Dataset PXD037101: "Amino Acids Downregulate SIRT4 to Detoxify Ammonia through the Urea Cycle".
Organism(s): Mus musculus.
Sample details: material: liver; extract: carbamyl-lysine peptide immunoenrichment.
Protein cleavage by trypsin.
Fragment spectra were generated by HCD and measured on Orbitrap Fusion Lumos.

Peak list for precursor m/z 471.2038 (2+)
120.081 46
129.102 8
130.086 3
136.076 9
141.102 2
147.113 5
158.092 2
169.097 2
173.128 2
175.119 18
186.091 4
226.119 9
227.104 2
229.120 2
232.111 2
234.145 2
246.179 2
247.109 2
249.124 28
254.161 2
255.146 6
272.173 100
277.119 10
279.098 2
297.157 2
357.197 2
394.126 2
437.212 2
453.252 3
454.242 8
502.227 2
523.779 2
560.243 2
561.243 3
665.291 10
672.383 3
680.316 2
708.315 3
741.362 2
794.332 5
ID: FEYDDPR
Certainty: very high
Theoretical neutral mass: 940.3927 Da; Error: +0.4 ppm; Share of listed intensity explained: 75%; Cleavages seen: 5 of 6; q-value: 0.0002; Taxon: Mus musculus; Measured neutral mass: 940.393 Da
Interpreted peaks:
175.119: y1
272.173: y2
502.227: y4
665.291: y5
794.332: y6
277.119: b2
158.092: y1-NH3
254.161: y2-H2O
255.146: y2-NH3
249.124: a2
279.098: internal YD
394.126: internal YDD
120.081: imm F
136.076: imm Y